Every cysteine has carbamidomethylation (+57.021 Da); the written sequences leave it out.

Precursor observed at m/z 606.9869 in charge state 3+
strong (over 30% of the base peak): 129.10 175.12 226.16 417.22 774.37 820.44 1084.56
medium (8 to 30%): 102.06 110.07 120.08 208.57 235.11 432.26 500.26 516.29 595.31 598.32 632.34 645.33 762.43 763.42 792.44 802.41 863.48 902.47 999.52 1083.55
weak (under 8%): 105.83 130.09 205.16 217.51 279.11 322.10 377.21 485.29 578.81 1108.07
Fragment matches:
  102.06 imm E
  120.08 imm F
  175.12 y1
  226.16 int PK
  235.11 int FS
  417.22 y4
  485.29 b4
  500.26 y9^2
  516.29 y5
  578.81 b10-H2O^2
  632.34 b5
  645.33 y6
  774.37 y7
  802.41 b7-H2O
  820.44 b7
  902.47 y8
  999.52 y9
  1083.55 y10-NH3
Best match: SRLQFSTPKEEVGANR (prob. 99%)
Modifications: none | Chemical formula: C77H127N25O26 | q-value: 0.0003 | Species: Homo sapiens | Order not fixed by the main ion series: S1-Q4, S6-T7, G13-N15

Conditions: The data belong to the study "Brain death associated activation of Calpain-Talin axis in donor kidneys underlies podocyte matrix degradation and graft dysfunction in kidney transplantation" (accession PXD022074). organism=Homo sapiens. Conditions of this sample: run type: fraction series; material: kidney cortex biopsy, pooled; fraction: gel slice 05. Enzyme used for proteolysis: trypsin. The peptides were measured on Q Exactive HF.